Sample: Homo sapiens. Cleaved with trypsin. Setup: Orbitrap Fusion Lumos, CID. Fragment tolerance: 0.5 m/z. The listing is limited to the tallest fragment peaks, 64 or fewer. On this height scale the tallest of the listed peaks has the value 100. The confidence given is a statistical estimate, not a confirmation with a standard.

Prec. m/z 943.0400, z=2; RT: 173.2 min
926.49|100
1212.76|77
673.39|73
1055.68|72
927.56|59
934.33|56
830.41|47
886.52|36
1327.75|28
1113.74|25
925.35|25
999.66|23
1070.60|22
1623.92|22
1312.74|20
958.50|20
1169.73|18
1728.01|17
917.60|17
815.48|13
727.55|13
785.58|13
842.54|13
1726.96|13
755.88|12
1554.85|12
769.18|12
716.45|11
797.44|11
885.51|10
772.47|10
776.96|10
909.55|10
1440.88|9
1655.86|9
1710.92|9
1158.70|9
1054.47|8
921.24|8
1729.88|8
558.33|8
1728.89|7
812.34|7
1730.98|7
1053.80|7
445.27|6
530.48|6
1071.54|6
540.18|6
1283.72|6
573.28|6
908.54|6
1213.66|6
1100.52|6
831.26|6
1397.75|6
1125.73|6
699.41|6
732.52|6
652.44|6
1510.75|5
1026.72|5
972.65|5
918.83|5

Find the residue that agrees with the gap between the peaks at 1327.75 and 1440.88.
gap=113.13; residue=leucine or isoleucine (L/I); residue mass=113.08

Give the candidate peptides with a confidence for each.
[TMT6plex]-TNLDVNLAVNNLLSR
Match probability: 0.99

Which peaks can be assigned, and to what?
716.45 (y6), 815.48 (y7), 999.66 (y9), 1113.74 (y10), 1212.76 (y11), 1327.75 (y12), 1440.88 (y13), 1554.85 (y14), 445.27 (b2), 558.33 (b3), 673.39 (b4), 772.47 (b5), 1070.60 (b8), 1169.73 (b9), 1283.72 (b10), 1397.75 (b11), 1510.75 (b12), 1623.92 (b13), 1710.92 (b14), 699.41 (y6-NH3), 797.44 (y7-H2O), 769.18 (y14-H2O++), 530.48 (a3), 886.52 (y8 or b6), 934.33 (p-H2O++), 1071.54 (b8 13C), 1213.66 (y11 13C)